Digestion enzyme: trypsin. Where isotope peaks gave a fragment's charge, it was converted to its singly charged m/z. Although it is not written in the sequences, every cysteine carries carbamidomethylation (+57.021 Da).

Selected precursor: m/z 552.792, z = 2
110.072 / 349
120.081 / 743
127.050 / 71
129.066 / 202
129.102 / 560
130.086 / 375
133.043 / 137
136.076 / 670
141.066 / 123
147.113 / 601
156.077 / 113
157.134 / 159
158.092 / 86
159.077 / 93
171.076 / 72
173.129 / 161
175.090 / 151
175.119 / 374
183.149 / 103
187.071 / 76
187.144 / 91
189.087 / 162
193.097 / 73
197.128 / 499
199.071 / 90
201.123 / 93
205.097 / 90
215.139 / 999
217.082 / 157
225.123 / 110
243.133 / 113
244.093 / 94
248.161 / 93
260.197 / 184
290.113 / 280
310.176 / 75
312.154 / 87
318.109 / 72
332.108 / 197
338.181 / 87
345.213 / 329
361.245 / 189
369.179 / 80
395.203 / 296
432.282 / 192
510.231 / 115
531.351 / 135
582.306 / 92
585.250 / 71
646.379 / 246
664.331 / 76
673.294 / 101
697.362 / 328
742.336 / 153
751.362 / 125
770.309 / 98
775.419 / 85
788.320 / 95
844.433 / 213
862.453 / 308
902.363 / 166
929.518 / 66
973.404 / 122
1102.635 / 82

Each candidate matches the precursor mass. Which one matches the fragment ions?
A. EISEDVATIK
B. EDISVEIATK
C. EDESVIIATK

Answer: A
Matching the b and y ions to the spectrum gives 9 for A, 4 for B and 4 for C.

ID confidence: near certain, 99%
Annotated peaks: y1-H2O at 129.102, y1-NH3 at 130.086, y1 at 147.113, a2 at 215.139, b2-H2O at 225.123, b2 at 243.133, y2 at 260.197, b3-H2O at 312.154, int. SED at 332.108, y3 at 361.245, y4 at 432.282, y5 at 531.351, y6 at 646.379, y7 at 775.419, y8-H2O at 844.433, y8 at 862.453